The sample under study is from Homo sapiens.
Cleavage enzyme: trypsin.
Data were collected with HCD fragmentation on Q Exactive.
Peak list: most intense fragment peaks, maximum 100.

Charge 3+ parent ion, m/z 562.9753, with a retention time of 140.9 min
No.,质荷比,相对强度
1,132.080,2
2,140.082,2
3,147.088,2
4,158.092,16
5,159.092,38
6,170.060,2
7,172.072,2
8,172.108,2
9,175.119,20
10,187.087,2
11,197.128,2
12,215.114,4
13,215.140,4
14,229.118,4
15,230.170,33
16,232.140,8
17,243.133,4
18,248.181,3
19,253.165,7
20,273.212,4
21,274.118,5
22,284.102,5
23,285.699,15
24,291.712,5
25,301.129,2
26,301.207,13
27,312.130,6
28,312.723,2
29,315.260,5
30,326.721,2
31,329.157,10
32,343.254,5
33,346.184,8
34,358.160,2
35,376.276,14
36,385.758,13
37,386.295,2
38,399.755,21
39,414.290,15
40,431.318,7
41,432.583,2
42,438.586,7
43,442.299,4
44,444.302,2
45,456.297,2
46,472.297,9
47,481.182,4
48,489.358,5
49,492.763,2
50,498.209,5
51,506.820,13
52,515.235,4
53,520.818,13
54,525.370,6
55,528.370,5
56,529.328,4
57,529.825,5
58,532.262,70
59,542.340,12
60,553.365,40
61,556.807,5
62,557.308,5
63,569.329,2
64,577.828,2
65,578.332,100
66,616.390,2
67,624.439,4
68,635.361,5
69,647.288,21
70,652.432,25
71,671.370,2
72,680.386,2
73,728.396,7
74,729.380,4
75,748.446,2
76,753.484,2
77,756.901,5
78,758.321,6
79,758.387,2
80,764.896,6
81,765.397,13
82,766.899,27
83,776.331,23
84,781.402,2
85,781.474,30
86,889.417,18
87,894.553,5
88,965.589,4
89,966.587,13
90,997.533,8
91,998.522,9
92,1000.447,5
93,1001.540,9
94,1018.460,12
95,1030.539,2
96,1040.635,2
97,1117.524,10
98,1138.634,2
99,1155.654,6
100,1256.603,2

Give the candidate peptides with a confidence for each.
(tmt)-ALRVELEDWNGR
How sure: very high

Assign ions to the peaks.
y1 175.119; y2 232.140; y3 346.184; y4 532.262; y5 647.288; y6 776.331; y7 889.417; y8 1018.460; y9 1117.524; b1 301.207; b2 414.290; b3^2 285.699; b5^2 399.755; b6^2 456.297; b7 1040.635; b7^2 520.818; b8 1155.654; b8^2 578.332; b9^2 671.370; b10^2 728.396; b11^2 756.901; y1-NH3 158.092; y2-NH3 215.114; y3-NH3 329.157; y4-NH3 515.235; y6-H2O 758.321; y8-H2O 1000.447; y10-NH3 1256.603; b3-NH3 553.365; b4-NH3 652.432; b4-NH3^2 326.721; b5-NH3 781.474; b6-NH3 894.553; b8-NH3 1138.634; b8-H2O^2 569.329; a1 273.212; a2 386.295; int(NG) 172.072; int(EL-CO) 215.140; int(VE) 229.118; int(EL) 243.133; int(WN) 301.129; int(LED) 358.160; imm. W 159.092; cleaved tag 230.170

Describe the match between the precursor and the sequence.
The calculated m/z comes out at 562.9757, for an error of -0.7 ppm.

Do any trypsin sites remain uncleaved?
missed=1; after R3.